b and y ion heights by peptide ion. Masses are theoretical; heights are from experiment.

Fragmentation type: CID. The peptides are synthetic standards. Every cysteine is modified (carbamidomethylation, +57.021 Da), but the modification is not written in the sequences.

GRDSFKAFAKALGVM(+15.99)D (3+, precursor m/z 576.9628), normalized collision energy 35
165.082 = 1 = b3++
214.130 = 2 = b2+
281.080 = 20 = y2+
282.132 = 2 = b5++
329.157 = 3 = b3+
346.180 = 4 = b6++
375.197 = 2 = y7++
380.149 = 3 = y3+
381.698 = 11 = b7++
410.715 = 3 = y8++
416.189 = 2 = b4+
437.170 = 8 = y4+
455.233 = 11 = b8++
484.250 = 5 = y9++
490.751 = 9 = b9++
519.768 = 11 = y10++
550.254 = 18 = y5+
554.799 = 28 = b10++
563.257 = 18 = b5+
583.816 = 1 = y11++
590.317 = 7 = b11++
621.291 = 5 = y6+
646.859 = 50 = b12++
657.350 = 4 = y12++
675.370 = 14 = b13++
691.352 = 22 = b6+
700.866 = 7 = y13++
724.904 = 100 = b14++
749.386 = 17 = y7+
758.379 = 8 = y14++
762.389 = 5 = b7+
798.422 = 19 = b15++
820.423 = 10 = y8+
836.430 = 2 = y15++
909.458 = 1 = b8+
967.492 = 8 = y9+
980.495 = 2 = b9+
1038.529 = 6 = y10+
1108.590 = 1 = b10+
1166.624 = 1 = y11+

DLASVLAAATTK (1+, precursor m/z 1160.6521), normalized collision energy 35
349.208 = 1 = y3+
387.187 = 4 = b4+
420.245 = 12 = y4+
486.256 = 8 = b5+
491.282 = 28 = y5+
562.320 = 32 = y6+
599.340 = 20 = b6+
670.377 = 33 = b7+
675.404 = 40 = y7+
741.414 = 71 = b8+
774.472 = 8 = y8+
812.451 = 68 = b9+
861.504 = 20 = y9+
913.499 = 11 = b10+
932.541 = 20 = y10+
1014.547 = 100 = b11+
1045.625 = 85 = y11+

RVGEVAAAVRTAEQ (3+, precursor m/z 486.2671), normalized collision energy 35
147.076 = 5 = y1+
157.103 = 1 = b3++
256.177 = 1 = b2+
271.158 = 1 = b5++
276.119 = 10 = y2+
306.677 = 2 = b6++
313.198 = 1 = b3+
342.195 = 6 = b7++
347.156 = 1 = y3+
352.190 = 2 = y6++
377.714 = 12 = b8++
387.709 = 3 = y7++
423.227 = 5 = y8++
427.248 = 10 = b9++
442.241 = 2 = b4+
448.204 = 7 = y4+
505.299 = 13 = b10++
541.309 = 2 = b5+
555.823 = 4 = b11++
591.341 = 58 = b12++
601.312 = 1 = y12++
604.305 = 6 = y5+
612.346 = 5 = b6+
655.862 = 100 = b13++
683.383 = 3 = b7+
703.373 = 6 = y6+
754.421 = 3 = b8+
774.410 = 3 = y7+
845.448 = 1 = y8+
853.489 = 1 = b9+

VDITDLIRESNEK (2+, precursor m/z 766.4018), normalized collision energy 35
215.103 = 1 = b2+
276.155 = 2 = y2+
328.187 = 3 = b3+
390.198 = 3 = y3+
429.234 = 2 = b4+
438.233 = 1 = y7++
477.230 = 8 = y4+
494.775 = 7 = y8++
528.290 = 1 = b9++
544.261 = 4 = b5+
552.288 = 3 = y9++
571.806 = 1 = b10++
602.812 = 12 = y10++
606.273 = 5 = y5+
628.828 = 1 = b11++
657.345 = 5 = b6+
659.354 = 100 = y11++
693.349 = 4 = b12++
716.868 = 11 = y12++
762.374 = 1 = y6+
770.429 = 1 = b7+
875.458 = 12 = y7+
926.531 = 6 = b8+
988.542 = 16 = y8+
1055.573 = 11 = b9+
1103.569 = 10 = y9+
1142.605 = 6 = b10+
1204.617 = 8 = y10+
1256.648 = 7 = b11+
1317.701 = 1 = y11+
1385.691 = 14 = b12+
1432.728 = 1 = y12+

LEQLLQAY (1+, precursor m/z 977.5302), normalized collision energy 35
371.193 = 7 = b3+
381.177 = 3 = y3+
484.277 = 11 = b4+
494.261 = 3 = y4+
597.361 = 33 = b5+
607.345 = 3 = y5+
725.419 = 41 = b6+
735.404 = 7 = y6+
796.456 = 100 = b7+
864.446 = 1 = y7+

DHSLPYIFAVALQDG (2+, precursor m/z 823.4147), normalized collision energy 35
253.093 = 1 = b2+
319.125 = 13 = y3+
340.125 = 2 = b3+
413.708 = 1 = b7++
432.209 = 12 = y4+
453.209 = 8 = b4+
487.243 = 3 = b8++
503.246 = 32 = y5+
522.761 = 14 = b9++
550.262 = 1 = b5+
572.295 = 31 = b10++
602.314 = 12 = y6+
607.814 = 67 = b11++
664.356 = 35 = b12++
673.352 = 17 = y7+
713.325 = 10 = b6+
785.899 = 28 = b14++
826.409 = 3 = b7+
933.504 = 6 = y9+
973.478 = 30 = b8+
1044.515 = 29 = b9+
1096.567 = 1 = y10+
1143.583 = 100 = b10+
1193.620 = 14 = y11+
1214.620 = 41 = b11+
1306.704 = 1 = y12+
1327.704 = 33 = b12+
1393.736 = 1 = y13+
1455.763 = 1 = b13+

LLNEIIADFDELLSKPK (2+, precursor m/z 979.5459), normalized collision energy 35
341.218 = 4 = b3+
372.261 = 5 = y3+
459.293 = 9 = y4+
465.269 = 3 = y8++
470.261 = 22 = b4+
572.377 = 5 = y5+
583.345 = 12 = b5+
596.316 = 9 = y10++
685.461 = 18 = y6+
696.429 = 28 = b6+
767.466 = 17 = b7+
809.440 = 35 = y14++
814.503 = 46 = y7+
857.967 = 11 = b15++
866.462 = 100 = y15++
882.493 = 5 = b8+
906.493 = 23 = b16++
923.004 = 31 = y16++
929.530 = 16 = y8+
1029.562 = 12 = b9+
1076.599 = 24 = y9+
1144.589 = 19 = b10+
1191.626 = 45 = y10+
1262.663 = 87 = y11+
1273.631 = 8 = b11+
1375.747 = 53 = y12+
1386.715 = 5 = b12+
1488.831 = 10 = y13+
1499.799 = 7 = b13+
1586.831 = 12 = b14+
1617.873 = 3 = y14+
1714.926 = 18 = b15+
1811.979 = 4 = b16+

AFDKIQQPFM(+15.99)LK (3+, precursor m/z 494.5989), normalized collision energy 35
219.113 = 9 = b2+
260.197 = 1 = y2+
288.163 = 1 = b5++
326.180 = 7 = y5++
334.140 = 1 = b3+
352.192 = 2 = b6++
390.210 = 1 = y6++
407.232 = 4 = y3+
416.222 = 12 = b7++
454.239 = 1 = y7++
462.235 = 1 = b4+
464.748 = 1 = b8++
510.781 = 1 = y8++
538.282 = 1 = b9++
554.301 = 1 = y4+
574.828 = 3 = y9++
575.319 = 2 = b5+
611.800 = 1 = b10++
632.342 = 100 = y10++
651.353 = 23 = y5+
668.342 = 1 = b11++
703.377 = 4 = b6+
705.876 = 6 = y11++
779.412 = 2 = y6+
831.436 = 3 = b7+
907.471 = 1 = y7+
1020.555 = 1 = y8+

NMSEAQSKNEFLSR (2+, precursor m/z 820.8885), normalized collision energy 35
246.091 = 5 = b2+
262.151 = 8 = y2+
333.123 = 4 = b3+
375.235 = 10 = y3+
438.698 = 1 = b8++
447.246 = 2 = y7++
462.165 = 5 = b4+
490.762 = 2 = y8++
522.303 = 36 = y4+
533.202 = 12 = b5+
554.791 = 3 = y9++
560.240 = 4 = b10++
590.309 = 38 = y10++
633.775 = 3 = b11++
651.346 = 18 = y5+
654.831 = 19 = y11++
661.261 = 8 = b6+
690.317 = 4 = b12++
698.347 = 100 = y12++
733.833 = 2 = b13++
748.293 = 13 = b7+
763.867 = 20 = y13++
765.389 = 75 = y6+
876.388 = 6 = b8+
893.484 = 36 = y7+
980.516 = 99 = y8+
990.431 = 6 = b9+
1108.575 = 52 = y9+
1119.474 = 20 = b10+
1179.612 = 60 = y10+
1266.542 = 6 = b11+
1308.654 = 20 = y11+
1379.626 = 10 = b12+
1395.686 = 26 = y12+
1466.658 = 5 = b13+
1526.727 = 1 = y13+

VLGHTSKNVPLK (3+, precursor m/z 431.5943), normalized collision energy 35
147.113 = 1 = y1+
179.128 = 1 = y3++
213.160 = 12 = b2+
228.663 = 1 = y4++
260.197 = 1 = y2+
270.181 = 1 = b3+
285.684 = 1 = y5++
349.732 = 1 = y6++
357.250 = 4 = y3+
362.211 = 2 = b7++
393.248 = 1 = y7++
407.240 = 1 = b4+
419.233 = 1 = b8++
443.771 = 1 = y8++
456.318 = 1 = y4+
468.767 = 2 = b9++
508.288 = 1 = b5+
512.301 = 1 = y9++
517.293 = 1 = b10++
540.812 = 100 = y10++
570.361 = 2 = y5+
573.835 = 4 = b11++
595.320 = 1 = b6+
597.354 = 58 = y11++
698.456 = 1 = y6+
723.415 = 1 = b7+
785.488 = 1 = y7+
837.458 = 1 = b8+
886.536 = 1 = y8+
936.526 = 1 = b9+

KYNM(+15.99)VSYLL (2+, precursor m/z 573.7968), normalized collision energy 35
245.186 = 12 = y2+
277.126 = 4 = b4++
292.166 = 1 = b2+
370.176 = 1 = b6++
406.208 = 1 = b3+
408.249 = 6 = y3+
451.707 = 11 = b7++
495.281 = 9 = y4+
508.250 = 100 = b8++
553.244 = 5 = b4+
594.350 = 3 = y5+
652.312 = 18 = b5+
739.344 = 13 = b6+
741.385 = 1 = y6+
855.428 = 1 = y7+
902.408 = 45 = b7+
1015.492 = 31 = b8+
1018.491 = 1 = y8+